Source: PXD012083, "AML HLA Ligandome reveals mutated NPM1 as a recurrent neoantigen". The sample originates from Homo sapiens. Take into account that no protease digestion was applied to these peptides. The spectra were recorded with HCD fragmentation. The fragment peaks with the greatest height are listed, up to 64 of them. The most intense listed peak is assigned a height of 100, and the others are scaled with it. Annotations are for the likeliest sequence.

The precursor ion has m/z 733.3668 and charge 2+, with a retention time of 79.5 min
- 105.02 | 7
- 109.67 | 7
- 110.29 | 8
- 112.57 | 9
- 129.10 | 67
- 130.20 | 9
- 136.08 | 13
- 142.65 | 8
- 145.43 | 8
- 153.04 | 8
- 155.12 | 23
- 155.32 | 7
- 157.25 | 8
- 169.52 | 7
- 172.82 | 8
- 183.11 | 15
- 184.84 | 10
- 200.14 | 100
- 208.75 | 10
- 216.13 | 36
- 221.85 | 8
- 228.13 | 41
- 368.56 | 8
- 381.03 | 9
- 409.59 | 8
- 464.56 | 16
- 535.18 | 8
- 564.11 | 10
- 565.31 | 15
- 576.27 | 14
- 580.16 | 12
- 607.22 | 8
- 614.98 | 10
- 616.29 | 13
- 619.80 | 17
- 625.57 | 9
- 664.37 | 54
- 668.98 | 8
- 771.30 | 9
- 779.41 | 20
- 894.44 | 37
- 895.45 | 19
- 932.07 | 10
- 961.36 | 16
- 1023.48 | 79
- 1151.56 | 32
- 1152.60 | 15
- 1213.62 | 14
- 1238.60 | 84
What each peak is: 565.31 y4; 664.37 y5 +V; 779.41 y6 +D; 894.44 y7 +D; 1023.48 y8 +E; 1151.56 y9 +K; 1238.60 y10 +S; 619.80 y10(2+); 228.13 b2 +NL; 200.14 a2; 216.13 internal-SK; 136.08 immonium Y
Candidates, best first:
  NLSKEDDVRQYV: 99%
Modified residues: none; Molecular formula: C62H100N18O23; Precursor mass error: -1.2 ppm; Intensity explained: 55%; Bond coverage: 7 of 11; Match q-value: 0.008; Source protein: Small ribosomal subunit protein eS6 (RPS6, P62753); Residues: 146-157; Organism: Homo sapiens; Measured neutral mass: 1464.719 Da